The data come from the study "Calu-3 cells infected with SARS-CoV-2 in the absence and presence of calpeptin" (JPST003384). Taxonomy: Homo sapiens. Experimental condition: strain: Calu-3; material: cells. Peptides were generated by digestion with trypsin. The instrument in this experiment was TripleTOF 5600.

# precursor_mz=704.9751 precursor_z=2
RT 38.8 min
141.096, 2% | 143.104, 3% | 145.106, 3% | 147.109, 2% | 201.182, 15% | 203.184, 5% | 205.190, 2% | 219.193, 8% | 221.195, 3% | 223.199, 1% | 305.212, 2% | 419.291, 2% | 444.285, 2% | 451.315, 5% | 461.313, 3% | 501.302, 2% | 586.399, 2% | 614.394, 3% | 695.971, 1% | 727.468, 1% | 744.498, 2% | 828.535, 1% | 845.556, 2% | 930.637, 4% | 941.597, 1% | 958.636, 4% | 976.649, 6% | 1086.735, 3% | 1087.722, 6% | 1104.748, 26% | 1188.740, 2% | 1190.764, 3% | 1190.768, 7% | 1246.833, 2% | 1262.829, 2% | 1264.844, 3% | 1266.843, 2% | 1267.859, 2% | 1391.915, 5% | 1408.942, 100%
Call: [iTRAQ8plex]-RGILTLK[iTRAQ8plex], high, 90%
Modified residues: an iTRAQ 8-plex tag on the N-terminus and an iTRAQ 8-plex tag on K7 | Chemical formula: C50[13C]14H117N17[15N]2O15 | Mass error: -2.2 ppm | Backbone bonds with an ion: 4 of 6 | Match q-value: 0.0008 | Stretches of unproven order: G2-L4
Peaks accounted for:
- 451.315: y1
- 461.313: b1
- 744.498: b4
- 845.556: b5
- 958.636: b6
- 930.637: y6-18
- 501.302: b2-17
- 614.394: b3-17
- 727.468: b4-17
- 828.535: b5-17
- 941.597: b6-17
- 695.971: precursor-18^2+
- 1408.942: precursor
- 305.212: cleaved tag